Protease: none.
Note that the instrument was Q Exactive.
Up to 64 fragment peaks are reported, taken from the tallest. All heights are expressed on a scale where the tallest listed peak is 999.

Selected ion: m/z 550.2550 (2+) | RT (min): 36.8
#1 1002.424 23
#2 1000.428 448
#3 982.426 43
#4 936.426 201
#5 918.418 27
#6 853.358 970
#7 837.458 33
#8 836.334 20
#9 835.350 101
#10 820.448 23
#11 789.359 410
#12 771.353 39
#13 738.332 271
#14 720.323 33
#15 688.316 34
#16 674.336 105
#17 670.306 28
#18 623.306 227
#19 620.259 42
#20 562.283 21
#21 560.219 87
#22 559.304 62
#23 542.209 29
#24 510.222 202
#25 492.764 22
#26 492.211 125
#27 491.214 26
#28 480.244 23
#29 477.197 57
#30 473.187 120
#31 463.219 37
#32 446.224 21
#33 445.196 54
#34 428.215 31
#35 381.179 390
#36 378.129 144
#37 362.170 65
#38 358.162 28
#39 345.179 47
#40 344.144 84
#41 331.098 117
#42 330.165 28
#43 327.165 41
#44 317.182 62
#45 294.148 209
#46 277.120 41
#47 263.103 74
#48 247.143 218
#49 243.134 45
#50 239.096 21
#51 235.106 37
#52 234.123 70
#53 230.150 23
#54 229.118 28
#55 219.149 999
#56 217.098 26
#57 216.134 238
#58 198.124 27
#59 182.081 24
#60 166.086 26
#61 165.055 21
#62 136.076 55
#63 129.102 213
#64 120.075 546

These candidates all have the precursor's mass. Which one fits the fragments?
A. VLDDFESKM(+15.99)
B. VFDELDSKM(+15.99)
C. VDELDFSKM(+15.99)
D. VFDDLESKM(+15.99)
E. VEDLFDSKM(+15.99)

The answer is D, VFDDLESKM(+15.99). b and y ions with a match: 4 for A, 8 for B, 4 for C, 10 for D and 5 for E.

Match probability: 99%
Peak labels:
294.148	y2
381.179	y3
510.222	y4
623.306	y5
738.332	y6
853.358	y7
1000.428	y8
247.143	b2
362.170	b3
477.197	b4
230.150	y2-CH4SO
277.120	y2-NH3
317.182	y3-CH4SO
446.224	y4-CH4SO
492.211	y4-H2O
559.304	y5-CH4SO
674.336	y6-CH4SO
720.323	y6-H2O
789.359	y7-CH4SO
835.350	y7-H2O
836.334	y7-NH3
936.426	y8-CH4SO
219.149	a2
198.124	int(SK-H2O)
216.134	int(SK)
229.118	int(DL)
235.106	int(FD-CO)
243.134	int(LE)
263.103	int(FD)
327.165	int(ESK-H2O)
330.165	int(LES)
344.144	int(DDL)
345.179	int(ESK)
358.162	int(DLE)
378.129	int(FDD)
473.187	int(DDLE)
491.214	int(FDDL)